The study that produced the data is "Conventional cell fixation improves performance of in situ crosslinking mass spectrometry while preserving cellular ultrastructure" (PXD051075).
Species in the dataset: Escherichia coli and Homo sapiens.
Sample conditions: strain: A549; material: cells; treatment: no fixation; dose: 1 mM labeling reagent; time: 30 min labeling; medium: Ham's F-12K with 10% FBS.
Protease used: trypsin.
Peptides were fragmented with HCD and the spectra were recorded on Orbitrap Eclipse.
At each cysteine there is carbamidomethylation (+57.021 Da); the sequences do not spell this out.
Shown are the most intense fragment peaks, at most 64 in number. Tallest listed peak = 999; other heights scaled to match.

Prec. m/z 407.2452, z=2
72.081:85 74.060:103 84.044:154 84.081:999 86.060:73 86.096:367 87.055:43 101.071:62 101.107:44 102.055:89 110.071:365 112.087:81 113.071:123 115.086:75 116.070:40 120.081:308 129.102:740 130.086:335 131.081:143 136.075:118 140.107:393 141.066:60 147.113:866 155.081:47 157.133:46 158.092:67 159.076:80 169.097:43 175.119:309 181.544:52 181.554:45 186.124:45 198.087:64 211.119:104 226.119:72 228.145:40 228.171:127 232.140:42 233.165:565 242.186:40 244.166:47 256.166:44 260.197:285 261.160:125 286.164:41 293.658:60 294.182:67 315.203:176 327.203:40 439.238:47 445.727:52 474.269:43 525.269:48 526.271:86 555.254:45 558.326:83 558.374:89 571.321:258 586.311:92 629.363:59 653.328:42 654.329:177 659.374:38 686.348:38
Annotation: y1 +K (147.113), y3 +PA (315.203), y6 +AAT (558.326), y7 +A (629.363), b2 +K[Propionyl]A (256.166), b3 +A (327.203), y1-H2O (129.102), y1-NH3 (130.086), a1 (157.133), a2 (228.171), imm(T) (74.060), imm(K-NH3) (84.081), imm(K) (101.107)
Potential peptides: {"K[Propionyl]AAATPAK": 0.90}
PTMs: propionylation on K1 | Molecular formula: C36H64N10O11 | Calculated mass: 812.4756 Da | Precursor error: +0.3 ppm | Explained intensity: 38% | Cleavages seen: 5 of 7